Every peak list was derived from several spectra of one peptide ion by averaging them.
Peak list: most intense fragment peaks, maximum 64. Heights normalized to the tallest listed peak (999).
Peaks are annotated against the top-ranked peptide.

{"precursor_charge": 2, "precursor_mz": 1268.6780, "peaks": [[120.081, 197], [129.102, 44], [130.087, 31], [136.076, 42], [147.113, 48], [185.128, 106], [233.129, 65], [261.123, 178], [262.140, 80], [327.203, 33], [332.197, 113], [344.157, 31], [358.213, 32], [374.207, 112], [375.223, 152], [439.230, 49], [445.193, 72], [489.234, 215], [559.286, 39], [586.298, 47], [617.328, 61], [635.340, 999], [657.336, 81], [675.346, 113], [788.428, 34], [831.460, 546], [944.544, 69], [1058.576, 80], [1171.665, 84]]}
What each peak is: 147.113 is y1; 262.140 is y2; 375.223 is y3; 635.340 is y5; 831.460 is y7; 944.544 is y8; 1171.665 is y10; 185.128 is b2; 332.197 is b3; 675.346 is b8; 788.428 is b9; 129.102 is y1-H2O; 130.087 is y1-NH3; 617.328 is y5-H2O; 586.298 is b7-H2O; 657.336 is b8-H2O; 233.129 is internal PY-CO; 261.123 is internal PY; 327.203 is internal VIN; 374.207 is internal PYL; 489.234 is internal PYLD; 120.081 is imm. F; 136.076 is imm. Y
Best hit: ALFASGGALYEWVINIPVPYLDK
Estimated probability: 99%
Modifications: none
Share of listed intensity explained: 92%
Bonds covered: 11 of 22
Protein's organism: Escherichia coli
Residues the ladder does not order: A1-L2, A4-A8, Y10-V13, I14-N15, P17-V18, P19-Y20

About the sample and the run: Material from Escherichia coli was analysed. Peptide fragmentation: HCD.